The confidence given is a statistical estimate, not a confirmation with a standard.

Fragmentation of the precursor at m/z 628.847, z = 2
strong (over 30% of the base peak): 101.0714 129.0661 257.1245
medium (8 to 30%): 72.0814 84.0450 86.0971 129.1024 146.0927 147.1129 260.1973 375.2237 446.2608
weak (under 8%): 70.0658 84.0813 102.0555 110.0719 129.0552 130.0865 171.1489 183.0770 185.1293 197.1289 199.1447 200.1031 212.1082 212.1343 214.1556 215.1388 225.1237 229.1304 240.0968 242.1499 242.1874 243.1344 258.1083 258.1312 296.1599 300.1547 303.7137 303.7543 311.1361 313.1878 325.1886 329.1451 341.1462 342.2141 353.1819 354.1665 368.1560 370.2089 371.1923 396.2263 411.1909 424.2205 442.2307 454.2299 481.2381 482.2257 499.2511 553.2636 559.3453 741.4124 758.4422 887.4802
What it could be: {"GAQLEQAIADLK": 0.99}
Chemical formula: C54H93N15O19
Theoretical neutral mass: 1255.6772 Da
Intensity explained: 83%
Bonds covered: 9 of 11
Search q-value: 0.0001
Source protein: Phosphoglycerate kinase (pgk, A0A3F3H4C0)
Protein's organism: Fructobacillus tropaeoli
Precursor neutral mass: 1255.679 Da
Stretches of unproven order: G1-A2, Q6-A7
Fragment matches: imm. E-H2O = 84.0450, imm. K-NH3 = 84.0813, imm. L/I = 86.0971, a2 = 101.0714, imm. E = 102.0555, b2 = 129.0661, y1-H2O = 129.1024, y1-NH3 = 130.0865, y1 = 147.1129, int(AI) = 185.1293, int(AQ) = 200.1031, int(QL-CO) = 214.1556, int(LE-CO) = 215.1388, int(LE-H2O) = 225.1237, a3 = 229.1304, b3-NH3 = 240.0968, int(QL) = 242.1499, y2-H2O = 242.1874, int(LE) = 243.1344, b3 = 257.1245, int(EQ) = 258.1083, y2 = 260.1973, int(IAD) = 300.1547, int(EQA-H2O) = 311.1361, int(AQL) = 313.1878, int(EQA) = 329.1451, a4 = 342.2141, b4-NH3 = 353.1819, b4 = 370.2089, int(QLE) = 371.1923, y3 = 375.2237, int(AQLE) = 442.2307, y4 = 446.2608, b5-H2O = 481.2381, b5-NH3 = 482.2257, b5 = 499.2511, y5 = 559.3453, y7-NH3 = 741.4124, y7 = 758.4422, y8 = 887.4802

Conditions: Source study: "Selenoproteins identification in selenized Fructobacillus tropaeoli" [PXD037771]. The sample material stems from Fructobacillus tropaeoli. Cell-free extract separated by SEC (Superdex 200) with ICP-MS detection of Se; main peak collected, reduced (DTT), alkylated (iodoacetamide), trypsin digested on filter; nanoLC C18 90 min gradient, Q Exactive HF MS/MS. Recorded for this sample: strain: CRL 2034; material: cell-free extract; medium: MRSf; time: 24 h growth; extract: size-exclusion chromatography selenium peak fraction, trypsin digest. Enzyme: trypsin. MS2 spectra: HCD, acquired on Q Exactive HF.